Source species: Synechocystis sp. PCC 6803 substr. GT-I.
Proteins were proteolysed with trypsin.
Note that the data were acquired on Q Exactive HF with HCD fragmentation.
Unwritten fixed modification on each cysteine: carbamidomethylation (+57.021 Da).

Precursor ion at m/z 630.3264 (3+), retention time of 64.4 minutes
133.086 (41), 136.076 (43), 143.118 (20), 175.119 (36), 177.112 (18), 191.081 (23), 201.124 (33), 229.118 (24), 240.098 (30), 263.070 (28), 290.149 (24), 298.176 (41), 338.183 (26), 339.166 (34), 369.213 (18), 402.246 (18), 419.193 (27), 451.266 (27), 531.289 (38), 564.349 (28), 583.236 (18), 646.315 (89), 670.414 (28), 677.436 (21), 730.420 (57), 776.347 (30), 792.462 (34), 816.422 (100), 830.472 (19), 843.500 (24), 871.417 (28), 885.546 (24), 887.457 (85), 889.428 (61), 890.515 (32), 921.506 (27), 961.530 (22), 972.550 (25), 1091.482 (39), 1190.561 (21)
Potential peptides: {"TGPLDEYLIAGIDEINR": "near certain"}
PTMs: none
Calculated mass: 1887.9578 Da
Mass error: -0.2 ppm
Intensity explained: 44%
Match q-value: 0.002
From protein: C-phycocyanin alpha subunit (cpcA, Q54715)
Residues: 104-120
Protein's organism: Synechocystis sp.
Neutral mass: 1887.957 Da
Order not shown by the fragments: T1-L4, D5-Y7, G11-I12, I15-N16
Interpreted peaks: y1+ = 175.119; y3+ = 402.246; y4+ = 531.289; y5+ = 646.315; y7+ = 816.422; y8+ = 887.457; b4+ = 369.213; b7+ = 776.347; b8+ = 889.428; b8-H2O+ = 871.417; int. LD-CO = 201.124; int. LD = 229.118; imm. Y = 136.076